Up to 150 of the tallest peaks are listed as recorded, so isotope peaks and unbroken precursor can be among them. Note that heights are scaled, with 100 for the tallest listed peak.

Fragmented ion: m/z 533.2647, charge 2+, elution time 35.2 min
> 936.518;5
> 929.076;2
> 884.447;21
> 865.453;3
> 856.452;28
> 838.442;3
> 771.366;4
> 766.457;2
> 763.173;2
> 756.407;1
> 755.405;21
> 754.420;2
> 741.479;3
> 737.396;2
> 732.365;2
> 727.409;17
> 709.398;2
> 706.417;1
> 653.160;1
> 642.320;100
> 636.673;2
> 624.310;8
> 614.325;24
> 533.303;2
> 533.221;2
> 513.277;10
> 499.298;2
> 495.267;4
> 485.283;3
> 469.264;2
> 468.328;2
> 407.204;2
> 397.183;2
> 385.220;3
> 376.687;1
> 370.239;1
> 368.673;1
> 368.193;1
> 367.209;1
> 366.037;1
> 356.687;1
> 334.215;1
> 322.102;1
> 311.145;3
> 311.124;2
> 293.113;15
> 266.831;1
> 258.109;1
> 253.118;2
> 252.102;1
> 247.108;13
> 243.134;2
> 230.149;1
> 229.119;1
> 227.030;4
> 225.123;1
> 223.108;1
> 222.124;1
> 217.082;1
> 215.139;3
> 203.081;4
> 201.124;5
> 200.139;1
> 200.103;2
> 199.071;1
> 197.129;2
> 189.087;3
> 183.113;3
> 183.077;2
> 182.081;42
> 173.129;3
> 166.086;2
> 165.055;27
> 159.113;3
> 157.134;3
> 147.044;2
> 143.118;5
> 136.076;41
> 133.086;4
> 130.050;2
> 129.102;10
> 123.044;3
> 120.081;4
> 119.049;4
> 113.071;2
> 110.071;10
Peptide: EVRGAEIEY
Estimated probability: 99%
Other possibilities: none
Error: +0.9 ppm
Bond coverage: 6 of 8
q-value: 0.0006
Organism: Homo sapiens
Stretches of unproven order: E1-V2, G4-A5
Fragment assignments: 642.320 -> b6, 182.081 -> y1, 136.076 -> Y immonium, 856.452 -> a8, 614.325 -> a6, 755.405 -> b7, 884.447 -> b8, 727.409 -> a7, 293.113 -> y2-H2O, 513.277 -> b5, 624.310 -> b6-H2O, 201.124 -> a2, 495.267 -> b5-H2O, 485.283 -> a5, 385.220 -> b3, 215.139 -> EI-CO internal, 737.396 -> b7-H2O, 243.134 -> EI internal, 311.124 -> y2, 258.109 -> GAE internal, 367.209 -> b3-H2O, 368.193 -> b3-NH3, 229.119 -> b2, 225.123 -> EI-H2O internal, 756.407 -> b7+i

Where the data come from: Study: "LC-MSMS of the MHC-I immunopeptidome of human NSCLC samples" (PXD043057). Taxon: Homo sapiens. Recorded for this sample: material: lung tumor tissue; clinical group: non-small cell lung carcinoma; extract: MHC class I immunoprecipitation (W6/32), eluted peptides. Prep note: protease digestion skipped. Recorded on orbitrap.